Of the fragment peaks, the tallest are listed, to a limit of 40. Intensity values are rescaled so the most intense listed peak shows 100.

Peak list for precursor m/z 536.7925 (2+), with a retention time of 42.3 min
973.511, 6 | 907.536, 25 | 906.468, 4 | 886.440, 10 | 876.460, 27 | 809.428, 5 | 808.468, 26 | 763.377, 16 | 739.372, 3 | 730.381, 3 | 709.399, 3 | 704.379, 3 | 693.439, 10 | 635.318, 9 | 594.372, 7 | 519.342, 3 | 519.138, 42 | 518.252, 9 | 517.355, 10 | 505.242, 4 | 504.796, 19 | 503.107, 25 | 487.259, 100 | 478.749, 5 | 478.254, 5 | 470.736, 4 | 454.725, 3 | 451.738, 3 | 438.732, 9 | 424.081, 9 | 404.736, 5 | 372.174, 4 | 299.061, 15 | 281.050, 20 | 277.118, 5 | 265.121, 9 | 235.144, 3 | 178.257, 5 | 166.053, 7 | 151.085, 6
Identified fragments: y1+ = 166.053 | y2+ = 265.121 | y5+ = 635.318 | y6+ = 763.377 | y7+ = 876.460 | y7++ = 438.732 | y8+ = 973.511 | y8++ = 487.259 | b5+ = 594.372 | b6+ = 693.439 | b7+ = 808.468 | b7++ = 404.736 | b8+ = 907.536 | y8-H2O++ = 478.254 | y8-NH3++ = 478.749 | parent-CH4SO++ = 504.796 | int. PLQRVD = 709.399
Top hit: VPLQRVDVM(+15.99), probability 0.99
Mods: oxidation on M9; Calculated monoisotopic mass: 1071.5747 Da; Cleavages seen: 8 of 8; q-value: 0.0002; Protein match: Stabilin-1 (STAB1, Q9NY15); Protein positions: 620-628; Protein's organism: Homo sapiens; Order not shown by the fragments: none

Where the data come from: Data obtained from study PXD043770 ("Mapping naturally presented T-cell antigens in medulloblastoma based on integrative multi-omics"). Organism of origin: Homo sapiens. Sample conditions: material: brain tumor tissue; clinical group: medulloblastoma; extract: HLA class I immunoprecipitation (W6/32). The peptides were measured without protease digestion. Recorded with CID fragmentation (instrument: Orbitrap Fusion Lumos).